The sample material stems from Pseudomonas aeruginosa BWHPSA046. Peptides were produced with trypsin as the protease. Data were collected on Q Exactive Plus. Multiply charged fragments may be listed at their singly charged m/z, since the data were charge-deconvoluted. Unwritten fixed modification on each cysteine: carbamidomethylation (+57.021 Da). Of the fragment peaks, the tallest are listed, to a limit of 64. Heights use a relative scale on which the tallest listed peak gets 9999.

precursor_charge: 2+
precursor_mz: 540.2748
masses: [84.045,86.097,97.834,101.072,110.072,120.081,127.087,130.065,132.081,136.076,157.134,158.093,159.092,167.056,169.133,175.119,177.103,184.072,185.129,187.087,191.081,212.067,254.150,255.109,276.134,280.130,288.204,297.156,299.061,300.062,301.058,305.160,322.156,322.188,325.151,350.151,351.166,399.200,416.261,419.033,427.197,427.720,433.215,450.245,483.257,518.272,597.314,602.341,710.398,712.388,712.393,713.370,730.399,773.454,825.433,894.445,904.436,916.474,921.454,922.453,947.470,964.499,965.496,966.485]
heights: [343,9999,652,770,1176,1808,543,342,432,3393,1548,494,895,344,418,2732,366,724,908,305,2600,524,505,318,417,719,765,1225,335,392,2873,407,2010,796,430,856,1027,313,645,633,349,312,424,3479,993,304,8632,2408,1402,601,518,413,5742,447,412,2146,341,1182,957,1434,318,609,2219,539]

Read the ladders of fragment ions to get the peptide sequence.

The precursor's neutral mass is 1078.535 Da, given m/z 540.2748 and charge 2+.

y series | from C-terminus | start H2O + H+ (19.018):
y1 175.119: +156.101 = R
y2 288.204: +113.085 = L/I
y3 416.261: +128.057 = Q
y4 602.341: +186.080 = W
y5 730.399: +128.058 = Q
y6 916.474: +186.075 = W
Beyond the last y ion, up to the whole peptide (MH+): 163.07 = Y

Assigned peptide YWQWQLR, theoretical mass 1078.535 Da. The ladders do not distinguish L from I.

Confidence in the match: firm, 99%
Ion assignments: 175.119 -> y1 +R, 288.204 -> y2 +L, 416.261 -> y3 +Q, 602.341 -> y4 +W, 730.399 -> y5 +Q, 916.474 -> y6 +W, 350.151 -> b2 +YW, 158.093 -> y1-NH3, 713.370 -> y5-NH3, 322.156 -> a2, 84.045 -> immonium Q-NH3, 86.097 -> immonium L/I, 101.072 -> immonium Q, 136.076 -> immonium Y, 159.092 -> immonium W